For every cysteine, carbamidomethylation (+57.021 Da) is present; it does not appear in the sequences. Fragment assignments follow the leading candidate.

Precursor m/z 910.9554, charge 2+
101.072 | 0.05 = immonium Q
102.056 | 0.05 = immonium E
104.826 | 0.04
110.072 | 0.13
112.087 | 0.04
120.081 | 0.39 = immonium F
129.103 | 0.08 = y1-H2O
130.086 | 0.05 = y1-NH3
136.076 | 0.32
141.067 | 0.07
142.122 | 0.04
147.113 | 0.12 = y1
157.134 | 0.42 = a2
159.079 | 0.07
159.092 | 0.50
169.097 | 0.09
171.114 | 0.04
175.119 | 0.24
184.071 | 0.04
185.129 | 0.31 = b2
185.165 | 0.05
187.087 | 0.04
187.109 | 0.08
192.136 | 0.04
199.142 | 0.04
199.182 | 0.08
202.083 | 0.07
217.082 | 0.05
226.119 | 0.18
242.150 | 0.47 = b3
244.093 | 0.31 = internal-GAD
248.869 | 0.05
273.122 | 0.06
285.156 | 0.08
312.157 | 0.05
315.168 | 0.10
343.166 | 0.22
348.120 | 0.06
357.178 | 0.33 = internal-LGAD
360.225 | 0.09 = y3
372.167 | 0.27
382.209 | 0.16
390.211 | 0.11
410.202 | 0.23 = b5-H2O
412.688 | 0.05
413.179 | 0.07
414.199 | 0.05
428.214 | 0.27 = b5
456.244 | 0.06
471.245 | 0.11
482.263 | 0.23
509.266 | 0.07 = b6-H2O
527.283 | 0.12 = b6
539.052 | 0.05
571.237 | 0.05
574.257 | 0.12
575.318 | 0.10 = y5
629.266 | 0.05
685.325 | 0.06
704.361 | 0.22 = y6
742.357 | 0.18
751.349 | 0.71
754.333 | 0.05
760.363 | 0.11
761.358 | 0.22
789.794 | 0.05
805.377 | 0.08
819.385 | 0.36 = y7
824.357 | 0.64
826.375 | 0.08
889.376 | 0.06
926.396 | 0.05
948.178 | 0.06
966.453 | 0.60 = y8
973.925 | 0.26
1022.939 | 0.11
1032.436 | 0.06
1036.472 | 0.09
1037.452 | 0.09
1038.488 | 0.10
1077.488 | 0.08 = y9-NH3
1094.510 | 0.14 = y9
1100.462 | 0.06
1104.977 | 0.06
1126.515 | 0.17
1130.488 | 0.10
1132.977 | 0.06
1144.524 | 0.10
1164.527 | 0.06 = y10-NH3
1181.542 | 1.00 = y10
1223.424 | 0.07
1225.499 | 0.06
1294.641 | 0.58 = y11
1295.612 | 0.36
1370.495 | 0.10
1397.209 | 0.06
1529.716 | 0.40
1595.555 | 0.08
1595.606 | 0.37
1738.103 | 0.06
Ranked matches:
1) ALGADVLSQFDESQNVK: 0.99
Molecular formula: C78H125N21O29 | Mass error: +0.6 ppm | Backbone bonds with an ion: 12 of 16 | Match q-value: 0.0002 | Neutral mass: 1819.896 Da

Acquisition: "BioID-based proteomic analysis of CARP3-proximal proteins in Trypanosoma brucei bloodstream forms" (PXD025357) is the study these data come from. Taxonomy: Trypanosoma brucei. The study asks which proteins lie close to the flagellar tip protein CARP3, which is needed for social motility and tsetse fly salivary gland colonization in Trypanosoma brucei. Experimental condition: material: cells; time: bloodstream form. The protease here was trypsin. The instrument was Q Exactive. Note that fragments of known charge are reported as if singly charged.